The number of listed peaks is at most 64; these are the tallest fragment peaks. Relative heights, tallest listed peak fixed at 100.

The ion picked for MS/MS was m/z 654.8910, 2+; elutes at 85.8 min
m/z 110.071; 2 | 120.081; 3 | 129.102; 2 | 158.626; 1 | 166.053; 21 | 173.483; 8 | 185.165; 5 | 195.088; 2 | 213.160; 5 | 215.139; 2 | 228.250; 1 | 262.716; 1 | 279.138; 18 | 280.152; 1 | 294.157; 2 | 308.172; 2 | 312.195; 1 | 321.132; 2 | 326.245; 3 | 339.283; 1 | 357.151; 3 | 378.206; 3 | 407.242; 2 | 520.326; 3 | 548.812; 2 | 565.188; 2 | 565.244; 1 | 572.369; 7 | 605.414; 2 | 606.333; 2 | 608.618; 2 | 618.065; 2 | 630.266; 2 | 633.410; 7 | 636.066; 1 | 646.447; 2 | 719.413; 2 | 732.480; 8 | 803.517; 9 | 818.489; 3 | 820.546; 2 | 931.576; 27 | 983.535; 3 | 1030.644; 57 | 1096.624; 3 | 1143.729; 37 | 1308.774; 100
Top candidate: VLLLGHVAQVLM(+15.99)
P(correct): 0.99
Could also be: none close
PTMs: oxidation on M12
Elemental formula: C60H105N15O15S
Calculated monoisotopic mass: 1307.7635 Da
Share of listed intensity explained: 87%
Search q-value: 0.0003
Taxon: Homo sapiens
Precursor neutral mass: 1307.767 Da
Ion assignments:
mz,ion
166.053,y1+
279.138,y2+
378.206,y3+
983.535,y9+
1096.624,y10+
548.812,y10++
213.160,b2+
326.245,b3+
633.410,b6+
732.480,b7+
803.517,b8+
931.576,b9+
1030.644,b10+
1143.729,b11+
572.369,b11++
215.139,y2-CH4SO+
185.165,a2+
605.414,a6+
1308.774,precursor+
195.088,GH internal
294.157,GHV internal
308.172,LGH internal
407.242,LGHV internal
110.071,imm. H

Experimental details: The sample derives from Homo sapiens. Sample details: run type: fraction series; strain: SK-N-MC expressing HLA-A*02:01; material: cells; health: Ewing sarcoma; treatment: untreated; extract: HLA class I peptides (bb7.2 immunoprecipitation); fraction: 7. The peptides were not produced by a protease digestion step. Acquisition was done on Orbitrap Fusion.